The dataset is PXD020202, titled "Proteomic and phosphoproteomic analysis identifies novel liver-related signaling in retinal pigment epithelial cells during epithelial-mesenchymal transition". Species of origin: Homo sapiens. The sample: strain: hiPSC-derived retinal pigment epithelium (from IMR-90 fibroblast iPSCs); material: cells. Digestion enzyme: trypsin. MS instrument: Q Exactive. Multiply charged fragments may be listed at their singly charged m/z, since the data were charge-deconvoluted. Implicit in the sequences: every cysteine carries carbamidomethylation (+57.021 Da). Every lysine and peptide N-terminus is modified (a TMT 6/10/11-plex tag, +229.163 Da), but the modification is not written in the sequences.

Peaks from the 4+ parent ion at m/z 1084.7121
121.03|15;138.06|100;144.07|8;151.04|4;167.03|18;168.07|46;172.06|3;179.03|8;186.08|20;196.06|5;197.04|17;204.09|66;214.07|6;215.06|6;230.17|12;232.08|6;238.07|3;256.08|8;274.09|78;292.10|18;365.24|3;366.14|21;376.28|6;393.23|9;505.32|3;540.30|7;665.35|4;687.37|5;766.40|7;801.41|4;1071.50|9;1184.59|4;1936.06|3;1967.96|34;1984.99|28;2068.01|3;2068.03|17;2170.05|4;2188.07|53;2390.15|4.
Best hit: YFFNLSSMTCEK, glycosylated (about 2351 Da of glycan, composition uncertain), probable, 90%
Precursor neutral mass: 4334.819 Da
Assignments: ox HexNAc fragment 138.06 | ox NeuAc-H2O 274.09 | ox HexNAc 204.09 | Y1 2188.07 | ox HexNAc-2H2O 168.07 | Y0 1984.99 | ox HexHexNAc 366.14 | ox HexNAc-H2O 186.08 | ox NeuAc 292.10 | cleaved tag 230.17 | y7 1071.50 | b1 393.23 | ox HexNAc fragment 144.07 | b2 540.30 | y4 766.40 | y1 376.28 | b3 687.37 | y3 665.35 | y8 1184.59 | b4 801.41 | y2 505.32 | a1 365.24